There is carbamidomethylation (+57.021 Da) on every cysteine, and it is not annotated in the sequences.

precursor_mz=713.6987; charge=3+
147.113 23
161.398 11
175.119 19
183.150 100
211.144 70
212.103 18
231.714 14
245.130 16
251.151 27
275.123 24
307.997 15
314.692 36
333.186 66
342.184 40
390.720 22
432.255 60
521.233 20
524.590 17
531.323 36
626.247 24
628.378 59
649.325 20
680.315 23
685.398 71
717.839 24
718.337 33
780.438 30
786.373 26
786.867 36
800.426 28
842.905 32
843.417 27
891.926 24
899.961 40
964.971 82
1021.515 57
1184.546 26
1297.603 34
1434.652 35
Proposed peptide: PLMIIHHLDECPHSQALK
Posterior probability: 0.99
Modified residues: only the fixed ones | Calculated mass: 2138.0765 Da | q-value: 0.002 | Species: Homo sapiens | Order taken from the database: D9-C11, P12-L17
Matched peaks:
y1: 147.113
a2: 183.150
b2: 211.144
internal-LM: 245.130
internal-IH: 251.151
internal-HH: 275.123
y6-H2O 2+: 333.186
b3: 342.184
y7 2+: 390.720
y11 2+: 649.325
y12 2+: 717.839
y12 2+ 13C: 718.337
y7: 780.438
y13 2+: 786.373
y14 2+: 842.905
y16 2+: 964.971
y17 2+: 1021.515
y10: 1184.546
y11: 1297.603
y12: 1434.652

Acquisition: Sample origin: Homo sapiens. Sample details: material: cell line lysate, R-catcher-enriched proteins; treatment: R-catcher pull-down (N-terminal arginylation binder); extract: whole-protein tryptic digest, high-pH RPLC fractionated; fraction: high-pH fraction 06. Enzyme used for proteolysis: trypsin. MS2 spectra: HCD, acquired on Q Exactive.